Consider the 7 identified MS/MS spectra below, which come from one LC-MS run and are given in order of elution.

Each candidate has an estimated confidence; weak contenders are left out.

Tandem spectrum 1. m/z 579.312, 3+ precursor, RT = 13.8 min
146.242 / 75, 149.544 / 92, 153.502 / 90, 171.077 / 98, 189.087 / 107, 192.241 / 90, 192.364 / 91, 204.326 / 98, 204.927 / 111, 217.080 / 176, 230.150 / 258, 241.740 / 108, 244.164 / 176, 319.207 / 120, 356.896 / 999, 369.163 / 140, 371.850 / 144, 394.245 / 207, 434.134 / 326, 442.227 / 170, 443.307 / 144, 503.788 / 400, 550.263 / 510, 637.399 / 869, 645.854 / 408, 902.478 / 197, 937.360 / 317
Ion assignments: 244.164 (y2 +PK), 637.399 (y6), 319.207 (y6^2+), 645.854 (y12^2+), 217.080 (b2 +SE), 550.263 (b10^2+), 189.087 (a2), 394.245 (PPAK internal), 442.227 (KPES internal)
Candidates, best first:
1. SETKPESKPDPPAKPK, 90%
PTMs: none
Intensity explained: 42%
Order taken from the database: S1-E2, T3-K4, P5-D10, P11-K14, P15-K16

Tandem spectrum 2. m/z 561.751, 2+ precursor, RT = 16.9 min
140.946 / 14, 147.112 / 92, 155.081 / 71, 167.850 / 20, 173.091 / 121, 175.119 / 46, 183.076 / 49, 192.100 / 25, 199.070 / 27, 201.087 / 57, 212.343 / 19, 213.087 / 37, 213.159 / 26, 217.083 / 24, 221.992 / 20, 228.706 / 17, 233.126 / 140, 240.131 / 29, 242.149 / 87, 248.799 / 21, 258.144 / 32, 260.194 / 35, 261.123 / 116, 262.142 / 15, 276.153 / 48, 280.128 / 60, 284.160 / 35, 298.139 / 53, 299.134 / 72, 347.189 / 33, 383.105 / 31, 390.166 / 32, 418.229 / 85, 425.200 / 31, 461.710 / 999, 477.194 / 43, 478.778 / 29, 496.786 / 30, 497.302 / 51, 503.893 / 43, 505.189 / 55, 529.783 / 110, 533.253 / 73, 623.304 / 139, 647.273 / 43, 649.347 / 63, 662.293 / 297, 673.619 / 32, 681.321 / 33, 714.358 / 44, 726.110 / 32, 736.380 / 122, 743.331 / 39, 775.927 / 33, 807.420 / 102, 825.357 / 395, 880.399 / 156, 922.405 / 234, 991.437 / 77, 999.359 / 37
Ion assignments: 147.112 (y1 +K), 276.153 (y2 +E), 347.189 (y3 +A), 418.229 (y4 +A), 533.253 (y5 +D), 662.293 (y6 +E), 825.357 (y7 +Y), 922.405 (y8 +P), 461.710 (y8^2+), 201.087 (b2 +EA), 298.139 (b3 +P), 258.144 (y2-H2O), 183.076 (b2-H2O), 280.128 (b3-H2O), 173.091 (a2), 233.126 (PY-CO internal), 261.123 (PY internal), 390.166 (PYE internal), 505.189 (PYED internal)
Candidates, best first:
1. EAPYEDAAEK, 99%
PTMs: none
Intensity explained: 60%
Order taken from the database: E1-A2

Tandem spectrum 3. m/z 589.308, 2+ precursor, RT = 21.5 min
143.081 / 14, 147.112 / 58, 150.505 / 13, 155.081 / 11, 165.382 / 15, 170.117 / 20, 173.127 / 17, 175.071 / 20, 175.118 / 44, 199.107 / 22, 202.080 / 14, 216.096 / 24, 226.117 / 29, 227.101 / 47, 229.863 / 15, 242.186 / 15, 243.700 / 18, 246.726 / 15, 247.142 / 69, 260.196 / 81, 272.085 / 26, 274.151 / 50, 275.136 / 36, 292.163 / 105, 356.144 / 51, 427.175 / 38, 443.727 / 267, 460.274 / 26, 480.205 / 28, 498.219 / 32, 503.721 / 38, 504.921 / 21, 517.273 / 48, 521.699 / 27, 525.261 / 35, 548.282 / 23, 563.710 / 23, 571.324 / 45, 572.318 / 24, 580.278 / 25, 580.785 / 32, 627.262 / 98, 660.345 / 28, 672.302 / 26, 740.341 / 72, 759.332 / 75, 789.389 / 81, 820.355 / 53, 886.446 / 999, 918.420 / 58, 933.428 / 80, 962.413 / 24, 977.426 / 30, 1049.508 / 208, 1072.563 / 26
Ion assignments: 147.112 (y1 +K), 260.196 (y2 +L), 460.274 (y4 +AE), 660.345 (y6 +EA), 886.446 (y8 +PE), 443.727 (y8^2+), 1049.508 (y9 +Y), 525.261 (y9^2+), 292.163 (b2 +KY), 918.420 (b8), 242.186 (y2-H2O), 274.151 (b2-H2O), 275.136 (b2-NH3), 580.785 (precursor-NH3^2+), 143.081 (AA internal), 199.107 (PE-CO internal), 227.101 (PE internal), 356.144 (PEE internal), 498.219 (PEEAA internal), 627.262 (PEEAAE internal)
Candidates, best first:
1. KYPEEAAELK, 99%
PTMs: none
Intensity explained: 66%
Order taken from the database: P3-E4, E5-A6, A7-E8

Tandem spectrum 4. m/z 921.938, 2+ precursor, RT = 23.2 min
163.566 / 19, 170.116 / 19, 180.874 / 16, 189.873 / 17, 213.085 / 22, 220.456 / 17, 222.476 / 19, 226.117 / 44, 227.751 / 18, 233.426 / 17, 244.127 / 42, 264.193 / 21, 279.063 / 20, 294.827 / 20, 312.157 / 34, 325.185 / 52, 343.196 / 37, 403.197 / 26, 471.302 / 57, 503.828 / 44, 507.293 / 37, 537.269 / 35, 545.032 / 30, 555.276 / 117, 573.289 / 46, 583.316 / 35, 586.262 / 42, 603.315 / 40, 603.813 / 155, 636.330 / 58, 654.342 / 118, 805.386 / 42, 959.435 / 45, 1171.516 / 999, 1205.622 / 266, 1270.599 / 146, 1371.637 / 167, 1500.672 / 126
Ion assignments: 471.302 (y4), 959.435 (y8), 1171.516 (y10 +PD), 586.262 (y10^2+), 1270.599 (y11 +V), 1371.637 (y12 +T), 1500.672 (y13 +E), 244.127 (b3 +AAT), 343.196 (b4 +V), 573.289 (b6 +ET), 226.117 (b3-H2O), 325.185 (b4-H2O), 555.276 (b6-H2O), 654.342 (b7-H2O), 213.085 (PD internal), 312.157 (VPD internal)
Candidates, best first:
1. AATVETVPDDEEDARPK, 90%
PTMs: none
Intensity explained: 68%
Order taken from the database: A1-T3, P8-D9, D10-D13, A14-K17

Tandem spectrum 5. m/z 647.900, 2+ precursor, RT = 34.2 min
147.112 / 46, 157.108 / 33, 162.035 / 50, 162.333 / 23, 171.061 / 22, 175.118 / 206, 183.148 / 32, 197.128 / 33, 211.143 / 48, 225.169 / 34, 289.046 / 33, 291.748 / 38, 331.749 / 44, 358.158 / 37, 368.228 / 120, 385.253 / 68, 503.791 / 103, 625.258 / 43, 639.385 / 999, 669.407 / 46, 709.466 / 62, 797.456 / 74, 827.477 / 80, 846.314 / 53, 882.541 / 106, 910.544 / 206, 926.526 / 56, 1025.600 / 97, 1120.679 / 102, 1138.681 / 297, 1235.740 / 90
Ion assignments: 175.118 (y1 +R), 385.253 (y3 +PL), 827.477 (y7), 926.526 (y8 +V), 1025.600 (y9 +V), 1138.681 (y10 +I), 669.407 (b6), 797.456 (b7 +Q), 910.544 (b8 +L), 1120.679 (b10 +PL), 157.108 (y1-H2O), 368.228 (y3-NH3), 882.541 (a8), 639.385 (precursor-NH3^2+), 183.148 (LP-CO internal), 211.143 (LP internal)
Candidates, best first:
1. RIVVSNQLPLR, 99%
PTMs: none
Intensity explained: 78%
Order taken from the database: S5-N6, P9-L10

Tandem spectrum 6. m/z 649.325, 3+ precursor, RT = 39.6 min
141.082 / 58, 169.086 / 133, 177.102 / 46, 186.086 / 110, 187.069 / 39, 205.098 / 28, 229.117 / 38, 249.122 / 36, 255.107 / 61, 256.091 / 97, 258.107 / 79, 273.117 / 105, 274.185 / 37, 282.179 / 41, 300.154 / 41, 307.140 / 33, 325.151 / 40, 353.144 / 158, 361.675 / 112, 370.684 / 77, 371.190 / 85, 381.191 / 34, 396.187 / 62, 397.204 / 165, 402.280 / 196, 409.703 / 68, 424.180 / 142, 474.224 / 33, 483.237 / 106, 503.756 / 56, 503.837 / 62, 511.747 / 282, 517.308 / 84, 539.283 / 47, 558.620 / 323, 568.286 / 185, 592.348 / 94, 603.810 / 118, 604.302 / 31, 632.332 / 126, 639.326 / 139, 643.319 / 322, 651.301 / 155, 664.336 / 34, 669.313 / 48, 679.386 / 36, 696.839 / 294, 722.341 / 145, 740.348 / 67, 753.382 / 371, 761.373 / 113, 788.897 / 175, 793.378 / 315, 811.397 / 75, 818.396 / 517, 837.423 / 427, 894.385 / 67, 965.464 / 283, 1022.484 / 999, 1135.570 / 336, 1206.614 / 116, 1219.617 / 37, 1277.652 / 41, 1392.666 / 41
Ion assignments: 402.280 (y3 +VRK), 517.308 (y4 +D), 632.332 (y5 +D), 761.373 (y6 +E), 381.191 (y6^2+), 818.396 (y7 +G), 409.703 (y7^2+), 965.464 (y8 +F), 483.237 (y8^2+), 1022.484 (y9 +G), 511.747 (y9^2+), 1135.570 (y10 +L), 568.286 (y10^2+), 1206.614 (y11 +A), 603.810 (y11^2+), 1277.652 (y12 +A), 639.326 (y12^2+), 1392.666 (y13 +D), 696.839 (y13^2+), 753.382 (y14^2+ +L), 788.897 (y15^2+ +A), 837.423 (y16^2+ +P), 558.620 (y16^3+), 186.086 (b2 +QG), 273.117 (b3 +S), 669.313 (b7), 740.348 (b8 +A), 811.397 (b9 +A), 474.224 (y8-H2O^2+), 255.107 (b3-H2O), 256.091 (b3-NH3), 353.144 (b4-NH3), 424.180 (b5-NH3), 651.301 (b7-H2O), 722.341 (b8-H2O), 793.378 (b9-H2O), 643.319 (precursor-H2O^3+), 177.102 (GF-CO internal), 187.069 (DA internal), 205.098 (GF internal), 229.117 (LD internal), 258.107 (DAA internal), 282.179 (PAL internal), 300.154 (ALD internal), 371.190 (ALDA internal), 397.204 (PALD internal), 539.283 (PALDAA internal)
Candidates, best first:
1. QGSPALDAALGFGEDDVRK, 99%
PTMs: none
Intensity explained: 89%
Order taken from the database: Q1-G2, V17-K19

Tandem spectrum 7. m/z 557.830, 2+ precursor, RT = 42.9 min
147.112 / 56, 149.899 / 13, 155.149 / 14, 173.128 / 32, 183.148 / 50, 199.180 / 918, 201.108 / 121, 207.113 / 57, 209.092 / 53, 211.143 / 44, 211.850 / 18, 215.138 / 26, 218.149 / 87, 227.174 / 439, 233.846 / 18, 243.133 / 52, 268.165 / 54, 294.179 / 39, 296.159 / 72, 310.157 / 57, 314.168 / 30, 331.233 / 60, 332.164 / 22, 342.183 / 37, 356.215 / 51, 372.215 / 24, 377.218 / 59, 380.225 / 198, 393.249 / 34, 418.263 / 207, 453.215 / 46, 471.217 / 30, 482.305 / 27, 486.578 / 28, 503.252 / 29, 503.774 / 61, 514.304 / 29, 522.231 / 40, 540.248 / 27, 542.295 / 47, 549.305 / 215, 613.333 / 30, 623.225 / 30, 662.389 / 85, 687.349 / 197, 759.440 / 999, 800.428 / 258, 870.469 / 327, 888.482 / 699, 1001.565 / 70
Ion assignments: 147.112 (y1 +K), 218.149 (y2 +A), 331.233 (y3 +L), 418.263 (y4 +S), 549.305 (y5 +M), 662.389 (y6 +L), 759.440 (y7 +P), 380.225 (y7^2+), 888.482 (y8 +E), 1001.565 (y9 +I), 227.174 (b2 +LI), 356.215 (b3 +E), 870.469 (y8-H2O), 199.180 (a2), 183.148 (PL-CO internal), 211.143 (PL internal), 215.138 (IE-CO internal), 243.133 (IE internal), 332.164 (LMS internal), 342.183 (PLM internal), 542.295 (PLMSL internal), 613.333 (PLMSLA internal)
Candidates, best first:
1. LIEPLMSLAK, 99%
PTMs: none
Intensity explained: 76%
Order taken from the database: none

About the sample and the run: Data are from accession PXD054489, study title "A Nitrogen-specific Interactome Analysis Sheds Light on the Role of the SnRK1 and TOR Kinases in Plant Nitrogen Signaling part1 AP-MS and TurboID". The sample is from Arabidopsis thaliana. The study maps nitrogen-dependent interactomes of the SnRK1 and TOR kinase complexes in Arabidopsis PSB-D cell suspension cultures. Bait fusions were analysed by GSrhino affinity purification or TurboID proximity labeling, in triplicate, under 48 h nitrogen starvation or after 1 mM KNO3 repletion (15 min or 1 h), with wild-type or GFP-TurboID negative controls. Recorded for this sample: strain: PSB-D cell culture; material: cell suspension culture cells. Peptides were generated by digestion with trypsin. Mass spectrometer: Q Exactive.